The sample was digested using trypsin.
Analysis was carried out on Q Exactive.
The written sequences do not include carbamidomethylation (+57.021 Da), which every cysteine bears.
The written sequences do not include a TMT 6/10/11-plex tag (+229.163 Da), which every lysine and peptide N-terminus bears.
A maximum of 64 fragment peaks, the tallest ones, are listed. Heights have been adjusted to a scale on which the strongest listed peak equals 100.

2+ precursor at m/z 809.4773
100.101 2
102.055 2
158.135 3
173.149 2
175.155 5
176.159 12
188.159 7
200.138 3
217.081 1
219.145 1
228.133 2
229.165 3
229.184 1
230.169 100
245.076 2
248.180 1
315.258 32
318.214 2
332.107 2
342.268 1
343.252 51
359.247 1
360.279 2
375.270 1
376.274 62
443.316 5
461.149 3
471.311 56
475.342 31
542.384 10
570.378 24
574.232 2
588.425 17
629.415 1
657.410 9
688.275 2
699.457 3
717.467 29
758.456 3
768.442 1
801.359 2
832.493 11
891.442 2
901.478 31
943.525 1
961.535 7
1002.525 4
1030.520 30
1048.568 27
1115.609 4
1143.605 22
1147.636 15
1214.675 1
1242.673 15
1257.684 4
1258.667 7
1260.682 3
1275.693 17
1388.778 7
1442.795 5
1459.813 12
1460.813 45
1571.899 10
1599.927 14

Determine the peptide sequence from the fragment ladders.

For precursor m/z 809.4773 and charge 2+: neutral mass 1616.940 Da.

Start at 19.018 (water plus a proton) and follow the y series from the C-terminus:
y1 376.274: +357.256 = K(+229.16)
y2 475.342: +99.068 = V
y3 588.425: +113.083 = L/I
y4 717.467: +129.042 = E
y5 832.493: +115.026 = D
y6 961.535: +129.042 = E
y7 1048.568: +87.033 = S
y8 1147.636: +99.068 = V
y9 1275.693: +128.057 = Q
Going from the last y ion to the whole peptide (MH+): 342.25 = L/I with the terminal +229.16

Series: b; read from: N-terminus; start: a proton (1.007):
b1 343.252: +342.245 = L/I with the terminal +229.16
b2 471.311: +128.059 = Q
b3 570.378: +99.067 = V
b4 657.410: +87.032 = S
b6 901.478: +244.068 = perhaps D + E (order unknown)
b7 1030.520: +129.042 = E
b8 1143.605: +113.085 = L/I
b9 1242.673: +99.068 = V
Subtracting water and the last b ion from MH+: 357.26 = K(+229.16)

The match is the peptide IQVSEDEIVK. Its calculated mass is 1616.939 Da. These steps cannot tell L from I.

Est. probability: 99%
Fragment assignments: imm. E (102.055) | int QV-CO (200.138) | int SE (217.081) | int QV (228.133) | tag ion (230.169) | int ED (245.076) | a1 (315.258) | int SED (332.107) | b1 (343.252) | y1-NH3 (359.247) | y1 (376.274) | a2 (443.316) | int SEDE (461.149) | b2 (471.311) | y2 (475.342) | a3 (542.384) | b3 (570.378) | y3 (588.425) | a4 (629.415) | b4 (657.410) | y4-H2O (699.457) | y4 (717.467) | b5-H2O (768.442) | y5 (832.493) | b6 (901.478) | y6-H2O (943.525) | y6 (961.535) | a7 (1002.525) | b7 (1030.520) | y7 (1048.568) | a8 (1115.609) | b8 (1143.605) | y8 (1147.636) | a9 (1214.675) | b9 (1242.673) | y9-H2O (1257.684) | y9-NH3 (1258.667) | y9 (1275.693)